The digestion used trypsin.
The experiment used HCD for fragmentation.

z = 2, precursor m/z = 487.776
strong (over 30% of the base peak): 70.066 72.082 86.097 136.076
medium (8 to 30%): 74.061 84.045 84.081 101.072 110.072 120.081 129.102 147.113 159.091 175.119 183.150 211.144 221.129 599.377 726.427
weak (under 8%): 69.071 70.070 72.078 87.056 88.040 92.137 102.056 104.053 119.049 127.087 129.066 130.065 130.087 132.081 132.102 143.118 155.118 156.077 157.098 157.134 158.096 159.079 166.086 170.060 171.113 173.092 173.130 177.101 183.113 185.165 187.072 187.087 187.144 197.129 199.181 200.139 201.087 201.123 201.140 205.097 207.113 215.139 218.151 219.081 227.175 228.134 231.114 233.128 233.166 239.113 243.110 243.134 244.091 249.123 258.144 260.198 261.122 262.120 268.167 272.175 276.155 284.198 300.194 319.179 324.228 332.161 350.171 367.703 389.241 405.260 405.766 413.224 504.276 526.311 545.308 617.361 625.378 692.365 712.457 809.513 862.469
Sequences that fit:
1. TFTVLTHR (confidence 0.45)
What each peak is:
  175.119 y(1)
  413.224 y(3)
  526.311 y(4)
  625.378 y(5)
  726.427 y(6)
  249.123 b(2)
  350.171 b(3)
  231.114 b(2)-H2O
  332.161 b(3)-H2O
  74.061 a(1)
  221.129 a(2)
  173.130 internal-TV-CO
  183.113 internal-TV-H2O
  187.144 internal-LT-CO
  197.129 internal-LT-H2O
  201.123 internal-TV
  215.139 internal-LT
  239.113 internal-TH
  72.082 V immonium
  86.097 L/I immonium
  110.072 H immonium
  120.081 F immonium